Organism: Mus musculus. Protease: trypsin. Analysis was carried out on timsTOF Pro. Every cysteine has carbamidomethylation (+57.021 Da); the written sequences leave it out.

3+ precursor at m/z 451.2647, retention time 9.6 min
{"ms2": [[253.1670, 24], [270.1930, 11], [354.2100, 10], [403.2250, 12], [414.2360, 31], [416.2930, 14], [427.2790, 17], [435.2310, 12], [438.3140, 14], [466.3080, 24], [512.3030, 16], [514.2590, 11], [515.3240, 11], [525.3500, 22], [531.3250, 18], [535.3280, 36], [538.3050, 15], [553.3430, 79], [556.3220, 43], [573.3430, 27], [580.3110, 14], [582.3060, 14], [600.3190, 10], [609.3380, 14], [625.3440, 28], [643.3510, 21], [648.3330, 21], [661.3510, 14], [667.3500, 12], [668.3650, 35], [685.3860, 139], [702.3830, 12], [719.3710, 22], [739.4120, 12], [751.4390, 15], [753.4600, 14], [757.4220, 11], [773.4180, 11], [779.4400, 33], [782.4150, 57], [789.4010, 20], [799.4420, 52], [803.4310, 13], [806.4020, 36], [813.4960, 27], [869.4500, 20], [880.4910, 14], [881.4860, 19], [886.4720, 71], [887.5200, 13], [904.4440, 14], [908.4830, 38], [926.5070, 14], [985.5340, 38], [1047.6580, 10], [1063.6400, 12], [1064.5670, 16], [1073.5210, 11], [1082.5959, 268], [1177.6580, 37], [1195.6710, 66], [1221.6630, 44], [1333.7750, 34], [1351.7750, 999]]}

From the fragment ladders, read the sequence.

The precursor ion (m/z 451.2647, charge 3+) has a neutral mass of 1350.772 Da.

y ions: C-terminus first, starting mass water plus a proton (19.018):
y ion 573.3430: +554.3252 = residues not identified by this step
y ion 702.3830: +129.0400 = E
y ion 799.4420: +97.0590 = P
y ion 886.4720: +87.0300 = S
y ion 985.5340: +99.0620 = V
y ion 1082.5959: +97.0619 = P
MH+ minus the last y ion: 269.18 = a mass that would fit L/I + R

The b series goes from the N-terminus, and its starting value is a proton (1.007):
b2 270.1930: +269.1857 = a mass that would fit L/I + R
b4 466.3080: +196.1150 = a mass that would fit P + V
b5 553.3430: +87.0350 = S
b7 779.4400: +226.0970 = a mass that would fit E + P
b8 908.4830: +129.0430 = E
b10 1177.6580: +269.1750 = a mass that would fit L/I + R
Between the last b ion and the whole peptide (MH+ - H2O): 156.11 = R

Together the steps give {269.1857}PVSPEE{269.1750}R, with each open stretch written as its mass.

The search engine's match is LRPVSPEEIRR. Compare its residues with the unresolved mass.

269.1857 = LR (calculated 269.185)
269.1750 = IR (calculated 269.185)
Calculated mass 1350.773 Da; observed 1350.772 Da.

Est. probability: 99%
Annotated peaks:
573.3430,y4
702.3830,y5
799.4420,y6
886.4720,y7
985.5340,y8
1082.5959,y9
270.1930,b2
466.3080,b4
553.3430,b5
779.4400,b7
908.4830,b8
1177.6580,b10
427.2790,y3-NH3
556.3220,y4-NH3
782.4150,y6-NH3
869.4500,y7-NH3
435.2310,y7-NH3(2+)
1064.5670,y9-H2O
1221.6630,y10-NH3
253.1670,b2-NH3
535.3280,b5-H2O
438.3140,a4
525.3500,a5
751.4390,a7
880.4910,a8
1351.7750,precursor